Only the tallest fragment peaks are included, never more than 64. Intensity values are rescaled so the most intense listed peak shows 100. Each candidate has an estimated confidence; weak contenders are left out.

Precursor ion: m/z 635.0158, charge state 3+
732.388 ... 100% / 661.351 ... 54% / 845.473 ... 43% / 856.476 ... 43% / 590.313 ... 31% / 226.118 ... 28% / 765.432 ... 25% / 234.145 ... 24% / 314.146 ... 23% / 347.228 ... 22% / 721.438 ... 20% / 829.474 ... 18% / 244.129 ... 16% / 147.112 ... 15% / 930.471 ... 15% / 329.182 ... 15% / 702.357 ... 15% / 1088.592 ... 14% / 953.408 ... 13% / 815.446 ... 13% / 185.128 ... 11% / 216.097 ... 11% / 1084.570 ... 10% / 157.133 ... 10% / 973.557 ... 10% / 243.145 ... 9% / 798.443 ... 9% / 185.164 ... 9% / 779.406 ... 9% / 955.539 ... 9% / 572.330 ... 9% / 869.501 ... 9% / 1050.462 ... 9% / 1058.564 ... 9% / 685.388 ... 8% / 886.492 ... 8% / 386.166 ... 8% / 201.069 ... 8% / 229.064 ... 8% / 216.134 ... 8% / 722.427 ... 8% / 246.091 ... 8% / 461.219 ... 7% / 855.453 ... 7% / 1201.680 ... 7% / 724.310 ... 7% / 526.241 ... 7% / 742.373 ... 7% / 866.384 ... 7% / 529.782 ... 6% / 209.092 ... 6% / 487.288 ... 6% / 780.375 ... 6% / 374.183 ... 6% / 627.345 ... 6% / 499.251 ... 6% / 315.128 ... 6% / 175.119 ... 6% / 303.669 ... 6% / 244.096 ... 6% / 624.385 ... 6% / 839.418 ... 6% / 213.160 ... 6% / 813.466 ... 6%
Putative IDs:
1. MNKSQLIDKIAAGADISK, 99%
Mods: none; Molecular formula: C81H143N23O27S; Theoretical neutral mass: 1902.0244 Da; Matched intensity: 63%; Cleavages seen: 14 of 17; Precursor neutral mass: 1902.026 Da; Residues whose order the peaks leave open: Q5-L6, G13-D15
Ion assignments: y1 147.112, y2 234.145, y3 347.228, y6 590.313, y7 661.351, y8 732.388, y9 845.473, y10 973.557, y10 2+ 487.288, y11 1088.592, y12 1201.680, y15 2+ 765.432, y16 2+ 829.474, y17 2+ 886.492, b2 246.091, b3 374.183, b4 461.219, b6 702.357, b7 815.446, b8 930.471, b9 1058.564, b9 2+ 529.782, y2-H2O 216.134, b2-NH3 229.064, IA-CO internal 157.133, IA internal 185.128, SQ internal 216.097, NK internal 243.145, DK internal 244.129, AGAD internal 315.128, SQL internal 329.182

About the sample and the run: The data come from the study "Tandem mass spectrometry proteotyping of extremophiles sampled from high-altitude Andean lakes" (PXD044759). The sample: organism: unclassified Chromatiaceae bacterium; strain: isolate SS13; material: cells. The sample was digested using trypsin. Instrument of acquisition: Q Exactive HF.